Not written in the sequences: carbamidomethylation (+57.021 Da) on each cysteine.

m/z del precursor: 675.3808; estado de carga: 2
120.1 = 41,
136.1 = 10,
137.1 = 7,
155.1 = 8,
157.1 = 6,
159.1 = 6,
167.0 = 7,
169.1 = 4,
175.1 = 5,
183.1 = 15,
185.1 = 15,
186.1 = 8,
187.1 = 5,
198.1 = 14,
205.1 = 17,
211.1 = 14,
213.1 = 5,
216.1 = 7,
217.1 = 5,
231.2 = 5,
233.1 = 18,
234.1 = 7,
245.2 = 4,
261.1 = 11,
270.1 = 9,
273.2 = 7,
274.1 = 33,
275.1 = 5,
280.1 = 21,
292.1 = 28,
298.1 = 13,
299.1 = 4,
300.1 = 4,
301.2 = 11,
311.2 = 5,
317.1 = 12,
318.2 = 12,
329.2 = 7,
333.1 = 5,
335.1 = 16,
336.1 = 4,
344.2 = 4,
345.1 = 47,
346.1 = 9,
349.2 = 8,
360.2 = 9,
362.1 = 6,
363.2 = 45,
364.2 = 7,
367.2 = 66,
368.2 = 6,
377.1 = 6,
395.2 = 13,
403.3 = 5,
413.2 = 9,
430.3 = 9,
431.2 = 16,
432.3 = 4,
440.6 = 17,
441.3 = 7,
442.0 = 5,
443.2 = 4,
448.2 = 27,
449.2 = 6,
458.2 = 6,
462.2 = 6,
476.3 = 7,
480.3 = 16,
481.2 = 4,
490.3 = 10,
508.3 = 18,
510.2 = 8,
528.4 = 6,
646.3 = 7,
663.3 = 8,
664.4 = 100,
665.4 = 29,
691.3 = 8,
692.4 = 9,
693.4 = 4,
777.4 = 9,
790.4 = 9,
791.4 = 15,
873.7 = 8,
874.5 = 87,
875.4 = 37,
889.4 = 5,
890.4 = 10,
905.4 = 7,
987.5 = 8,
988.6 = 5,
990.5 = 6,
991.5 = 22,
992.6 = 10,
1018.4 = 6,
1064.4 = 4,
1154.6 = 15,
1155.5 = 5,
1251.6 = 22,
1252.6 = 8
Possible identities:
#1 FGSAIPIPSLPDK[+8.0142] [99%]
PTMs: a heavy SILAC label on K13; Monoisotopic mass: 1348.7482 Da; Precursor error: -0.9 ppm; Protein: Sorting nexin-9 (SNX9, Q9Y5X1); Position in protein: 301-313; Neutral mass: 1348.747 Da
Peak annotations:
* 664.4 = y6
* 874.5 = y8
* 367.2 = y3
* 345.1 = b4-18
* 363.2 = b4
* 875.4 = y8 M+1
* 274.1 = b3-18
* 665.4 = y6 M+1
* 292.1 = b3
* 448.2 = a5
* 205.1 = b2
* 335.1 = a4
* 480.3 = y4
* 777.4 = y7
* 270.1 = y2
* 155.1 = y1
* 349.2 = y3-18
* 987.5 = y9
* 476.3 = b5
* 364.2 = b4 M+1
* 646.3 = y6-18
* 368.2 = y3 M+1
* 462.2 = y4-18
* 458.2 = b5-18
* 988.6 = y9 M+1
* 481.2 = y4 M+1

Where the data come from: Material from Homo sapiens was analysed. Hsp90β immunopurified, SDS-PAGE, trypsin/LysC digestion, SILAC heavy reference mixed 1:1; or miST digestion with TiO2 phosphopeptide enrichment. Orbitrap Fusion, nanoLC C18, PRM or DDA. The measurements were made on Orbitrap Fusion. Fragments were measured at unit resolution, so match them within 0.5 m/z.